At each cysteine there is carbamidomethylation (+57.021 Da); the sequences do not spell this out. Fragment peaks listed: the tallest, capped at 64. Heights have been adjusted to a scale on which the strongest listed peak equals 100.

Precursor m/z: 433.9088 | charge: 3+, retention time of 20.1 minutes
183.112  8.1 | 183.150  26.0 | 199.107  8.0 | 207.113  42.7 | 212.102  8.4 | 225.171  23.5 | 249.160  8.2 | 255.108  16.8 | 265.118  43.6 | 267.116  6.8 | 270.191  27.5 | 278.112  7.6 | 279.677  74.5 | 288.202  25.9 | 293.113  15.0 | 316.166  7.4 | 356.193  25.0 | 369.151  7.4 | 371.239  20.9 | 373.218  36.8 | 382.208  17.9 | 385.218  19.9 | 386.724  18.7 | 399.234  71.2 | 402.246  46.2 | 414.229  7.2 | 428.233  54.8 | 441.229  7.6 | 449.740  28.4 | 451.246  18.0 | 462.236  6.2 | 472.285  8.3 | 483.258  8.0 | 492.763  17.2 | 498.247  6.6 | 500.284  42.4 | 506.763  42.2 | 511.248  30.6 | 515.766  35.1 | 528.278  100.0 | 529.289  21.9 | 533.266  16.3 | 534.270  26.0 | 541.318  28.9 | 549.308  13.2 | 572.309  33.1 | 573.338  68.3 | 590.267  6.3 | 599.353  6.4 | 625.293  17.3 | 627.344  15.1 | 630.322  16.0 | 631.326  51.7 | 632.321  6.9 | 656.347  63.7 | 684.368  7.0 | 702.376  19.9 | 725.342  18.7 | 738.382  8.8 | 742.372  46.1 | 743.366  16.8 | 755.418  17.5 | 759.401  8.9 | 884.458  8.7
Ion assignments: 288.202 [y2 +IR], 402.246 [y3 +N], 279.677 [y4^2 +R], 386.724 [y6^2 +VD], 451.246 [y7^2 +E], 515.766 [y8^2 +E], 572.309 [y9^2 +L], 270.191 [b2 +RL], 399.234 [b3 +E], 528.278 [b4 +E], 627.344 [b5 +V], 742.372 [b6 +D], 449.740 [b7^2 +R], 506.763 [b8^2 +N], 385.218 [y3-NH3], 541.318 [y4-NH3], 656.347 [y5-NH3], 755.418 [y6-NH3], 884.458 [y7-NH3], 382.208 [b3-NH3], 511.248 [b4-NH3], 725.342 [b6-NH3], 441.229 [b7-NH3^2], 498.247 [b8-NH3^2], 371.239 [a3], 500.284 [a4], 599.353 [a5], 428.233 [p-NH3^3]
Candidate peptides:
#1 RLEEVDRNIR	99%
Modified residues: none
Elemental formula: C53H94N20O18
Precursor mass error: -0.7 ppm
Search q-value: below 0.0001
Neutral mass: 1298.705 Da
Order taken from the database: I9-R10

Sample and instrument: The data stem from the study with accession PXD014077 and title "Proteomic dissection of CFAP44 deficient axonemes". Sample origin: Leishmania mexicana MHOM/GT/2001/U1103. The study asks how loss of the axonemal protein CFAP44 changes the protein composition of the Leishmania mexicana flagellar axoneme. Flagellar skeletons were purified from CFAP44 knockout promastigotes and the parental Cas9 T7 line and compared by label-free quantitative proteomics. Sample details: strain: MHOM/GT/2001/U1103 Cas9 T7; material: flagellar skeletons (axonemes) of promastigotes; genotype: parental (Cas9 T7); extract: detergent- and salt-insoluble flagellar skeleton fraction. The enzyme used for digestion was trypsin. Which instrument and fragmentation? Q Exactive and HCD.